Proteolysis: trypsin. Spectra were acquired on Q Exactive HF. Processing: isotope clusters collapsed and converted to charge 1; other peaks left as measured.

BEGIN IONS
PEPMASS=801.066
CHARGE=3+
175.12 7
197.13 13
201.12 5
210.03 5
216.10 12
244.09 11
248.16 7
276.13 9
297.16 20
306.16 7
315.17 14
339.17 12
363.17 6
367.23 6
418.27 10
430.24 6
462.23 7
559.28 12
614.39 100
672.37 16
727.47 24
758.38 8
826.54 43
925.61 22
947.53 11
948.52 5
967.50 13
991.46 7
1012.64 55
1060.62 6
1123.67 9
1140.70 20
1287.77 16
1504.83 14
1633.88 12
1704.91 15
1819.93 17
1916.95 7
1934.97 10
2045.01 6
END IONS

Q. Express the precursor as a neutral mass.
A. The expression (m/z − 1.00728) × 3 evaluates to 2400.176 Da.

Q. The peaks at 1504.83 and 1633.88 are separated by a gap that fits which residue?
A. For a gap of 129.05, the match is glutamate (E), with residue mass 129.04.

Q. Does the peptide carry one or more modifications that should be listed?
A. Yep: cyclisation to pyroglutamate on the N-terminus.

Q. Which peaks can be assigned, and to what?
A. 175.12 -> y1 +R | 430.24 -> y4 +GTP | 559.28 -> y5 +E | 672.37 -> y6 +I | 947.53 -> y8 +FK | 1060.62 -> y9 +I | 1504.83 -> y13 | 1633.88 -> y14 +E | 1704.91 -> y15 +A | 1819.93 -> y16 +D | 967.50 -> y17++ +N | 339.17 -> b3 +(pyro)-QIN | 1916.95 -> y17-NH3 | 2045.01 -> y18-H2O | 197.13 -> a2

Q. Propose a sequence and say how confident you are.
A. (pyro)-QINENDAEAMNKIFKIEGTPR
Confidence: firm, 99%
Alternatives: n/a

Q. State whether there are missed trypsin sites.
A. Count: 2. Location: after K12 and K15.

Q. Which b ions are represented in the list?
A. b3.

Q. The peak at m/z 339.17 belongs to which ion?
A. m/z 339.17 is due to b3, that is, the first 3 residues (QIN), charge 1+.

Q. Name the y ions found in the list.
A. y1, y4, y5, y6, y8, y9, y13, y14, y15, y16 and y17.